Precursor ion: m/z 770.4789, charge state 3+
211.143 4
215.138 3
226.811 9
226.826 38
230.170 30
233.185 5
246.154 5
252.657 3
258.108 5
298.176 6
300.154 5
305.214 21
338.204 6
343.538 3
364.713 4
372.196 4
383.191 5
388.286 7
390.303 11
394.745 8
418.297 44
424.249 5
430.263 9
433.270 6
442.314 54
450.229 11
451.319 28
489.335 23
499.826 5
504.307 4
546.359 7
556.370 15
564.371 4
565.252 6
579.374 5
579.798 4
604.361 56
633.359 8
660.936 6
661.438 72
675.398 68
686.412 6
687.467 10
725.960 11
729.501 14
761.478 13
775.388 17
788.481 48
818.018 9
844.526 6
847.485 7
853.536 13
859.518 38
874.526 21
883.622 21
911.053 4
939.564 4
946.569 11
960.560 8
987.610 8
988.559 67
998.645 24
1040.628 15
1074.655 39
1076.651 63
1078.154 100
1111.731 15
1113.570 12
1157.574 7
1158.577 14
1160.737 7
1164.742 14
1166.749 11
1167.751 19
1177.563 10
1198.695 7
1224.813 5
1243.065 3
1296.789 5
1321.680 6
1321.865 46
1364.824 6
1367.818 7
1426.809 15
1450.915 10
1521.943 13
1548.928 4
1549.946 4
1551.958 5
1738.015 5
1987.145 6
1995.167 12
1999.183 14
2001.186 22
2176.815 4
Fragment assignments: 451.32 is y1 +K[TMTpro]; 883.62 is y2 +K[TMTpro]; 442.31 is y2²⁺; 998.65 is y3 +D; 499.83 is y3²⁺; 1111.73 is y4 +L; 556.37 is y4²⁺; 1224.81 is y5 +L; 1321.87 is y6 +P; 661.44 is y6²⁺; 1450.92 is y7 +E; 725.96 is y7²⁺; 1521.94 is y8 +A; 761.48 is y8²⁺; 818.02 is y9²⁺ +I; 853.54 is y10²⁺ +A; 911.05 is y11²⁺ +D; 946.57 is y12²⁺ +A; 418.30 is b1 +[TMTpro]-L; 489.34 is b2 +A; 604.36 is b3 +D; 675.40 is b4 +A; 788.48 is b5 +I; 859.52 is b6 +A; 988.56 is b7 +E; 1198.70 is b9 +PL; 1426.81 is b11 +LD; 844.53 is y10-H2O²⁺; 390.30 is a1; 960.56 is a7; 211.14 is internal-PL; 258.11 is internal-ADA; 300.15 is internal-DAI; 305.21 is whole tag
Putative IDs:
- [TMTpro]-LADAIAEPLLDK[TMTpro]K[TMTpro] (secure)
PTMs: a TMTpro tag on the N-terminus, a TMTpro tag on K12 and a TMTpro tag on K13; Calculated monoisotopic mass: 2308.4188 Da; Error: -1.7 ppm; Bond coverage: 12 of 12; Neutral mass: 2308.415 Da
Likely also present: [TMTpro]-QIASLGIYPAVDPLDSTSR, charge 3, m/z 769.75; its peaks: 450.23 is y4; 546.36 is b2; 565.25 is y5; 775.39 is y7; 874.53 is b6; 987.61 is b7; 1157.57 is y11

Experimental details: Peptides were generated by digestion with trypsin. The data come from Orbitrap Fusion Lumos.